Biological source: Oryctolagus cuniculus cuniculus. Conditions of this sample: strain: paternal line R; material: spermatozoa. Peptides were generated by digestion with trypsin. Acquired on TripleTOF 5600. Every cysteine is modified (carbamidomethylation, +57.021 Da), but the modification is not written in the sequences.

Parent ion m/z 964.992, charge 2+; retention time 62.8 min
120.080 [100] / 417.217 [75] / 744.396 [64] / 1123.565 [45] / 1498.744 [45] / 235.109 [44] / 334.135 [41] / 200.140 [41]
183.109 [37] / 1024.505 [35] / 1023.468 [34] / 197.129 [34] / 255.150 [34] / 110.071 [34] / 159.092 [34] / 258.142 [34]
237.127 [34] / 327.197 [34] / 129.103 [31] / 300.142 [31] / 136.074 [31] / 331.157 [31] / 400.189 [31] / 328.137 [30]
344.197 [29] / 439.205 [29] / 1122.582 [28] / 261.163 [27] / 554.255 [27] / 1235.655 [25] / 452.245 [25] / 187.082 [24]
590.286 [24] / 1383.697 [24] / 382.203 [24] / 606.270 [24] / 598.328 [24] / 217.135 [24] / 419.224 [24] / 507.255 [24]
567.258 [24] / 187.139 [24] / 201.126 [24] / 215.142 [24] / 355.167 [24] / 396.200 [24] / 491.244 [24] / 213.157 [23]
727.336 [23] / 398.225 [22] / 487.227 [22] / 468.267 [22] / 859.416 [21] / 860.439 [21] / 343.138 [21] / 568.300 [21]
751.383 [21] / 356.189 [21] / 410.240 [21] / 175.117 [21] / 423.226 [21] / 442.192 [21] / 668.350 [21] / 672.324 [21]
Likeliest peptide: ITFADFLVYDVLDQNR 0.90
Molecular formula: C89H133N21O27
Calculated mass: 1927.9680 Da
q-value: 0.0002
Observed mass: 1927.969 Da
Peak identities: 175.117 -> y1 +R | 417.217 -> y3 +QN | 744.396 -> y6 +VLD | 859.416 -> y7 +D | 215.142 -> b2 +IT | 400.189 -> y3-NH3 | 197.129 -> b2-H2O | 344.197 -> b3-H2O | 187.139 -> a2 | 334.135 -> internal FAD | 491.244 -> internal LVYD | 120.080 -> imm F | 136.074 -> imm Y